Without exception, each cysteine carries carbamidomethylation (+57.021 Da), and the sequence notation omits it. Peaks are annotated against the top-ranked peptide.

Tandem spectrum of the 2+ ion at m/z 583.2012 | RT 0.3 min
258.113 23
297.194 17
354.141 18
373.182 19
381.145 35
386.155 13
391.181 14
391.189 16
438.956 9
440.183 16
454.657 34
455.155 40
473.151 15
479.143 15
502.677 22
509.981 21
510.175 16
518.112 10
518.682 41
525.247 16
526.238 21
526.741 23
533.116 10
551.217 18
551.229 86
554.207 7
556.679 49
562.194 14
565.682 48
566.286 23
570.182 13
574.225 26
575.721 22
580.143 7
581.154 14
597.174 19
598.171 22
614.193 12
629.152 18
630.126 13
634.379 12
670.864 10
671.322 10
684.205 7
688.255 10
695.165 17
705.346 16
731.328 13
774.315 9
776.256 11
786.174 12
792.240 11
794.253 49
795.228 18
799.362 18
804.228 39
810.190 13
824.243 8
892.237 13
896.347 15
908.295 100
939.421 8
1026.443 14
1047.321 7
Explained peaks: 391.189 (y3), 551.229 (y4), 794.253 (y5), 908.295 (y6), 454.657 (y6 2+), 518.682 (y7 2+), 258.113 (b2), 373.182 (y3-H2O), 776.256 (y5-H2O), 510.175 (y7-NH3 2+), 354.141 (b3-H2O), 597.174 (b4-H2O), 518.112 (int. NY[Phospho]C)
Assignment: EQNY[Phospho]CESR (99%)
Modified residues: phosphorylation on Y4; Formula: C42H65N14O21PS; Theoretical neutral mass: 1164.3907 Da; Mass error: -2.4 ppm; Bonds covered: 5 of 7; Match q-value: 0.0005; Protein: Golgi to ER traffic protein 4 homolog (GET4, Q7L5D6); Species: Homo sapiens; Neutral mass: 1164.388 Da

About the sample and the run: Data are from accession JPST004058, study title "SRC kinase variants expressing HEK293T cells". The specimen is from Homo sapiens. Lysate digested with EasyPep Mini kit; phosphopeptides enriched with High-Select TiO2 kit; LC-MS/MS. The protein sample was treated with trypsin for digestion.